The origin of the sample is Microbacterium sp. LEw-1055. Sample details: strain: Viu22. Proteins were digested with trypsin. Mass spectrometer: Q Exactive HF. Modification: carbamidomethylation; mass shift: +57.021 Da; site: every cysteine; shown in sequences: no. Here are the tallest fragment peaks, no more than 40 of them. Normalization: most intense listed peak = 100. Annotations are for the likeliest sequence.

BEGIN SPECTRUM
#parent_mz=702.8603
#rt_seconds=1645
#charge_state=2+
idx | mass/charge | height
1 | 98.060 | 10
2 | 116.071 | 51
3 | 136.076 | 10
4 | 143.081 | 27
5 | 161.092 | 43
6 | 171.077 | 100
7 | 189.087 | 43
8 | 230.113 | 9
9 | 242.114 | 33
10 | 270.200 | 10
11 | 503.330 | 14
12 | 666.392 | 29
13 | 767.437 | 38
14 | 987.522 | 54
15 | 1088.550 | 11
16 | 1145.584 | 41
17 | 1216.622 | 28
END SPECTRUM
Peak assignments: imm. Y at 136.08 | a(2) at 161.09 | b(2)-H2O at 171.08 | b(2) at 189.09 | int. TAG at 230.11 | b(3)-H2O at 242.11 | y(4) at 503.33 | y(5) at 666.39 | y(6) at 767.44 | y(8) at 987.52 | y(10) at 1145.58 | y(11) at 1216.62
Matches:
* STAGTGYTYVTRK	secure
Modifications: none; Formula: C61H97N17O21; Calculated mass: 1403.7045 Da; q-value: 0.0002; Measured neutral mass: 1403.706 Da; Residues the ladder does not order: S1-T2, G4-T5, G6-Y7, V10-K13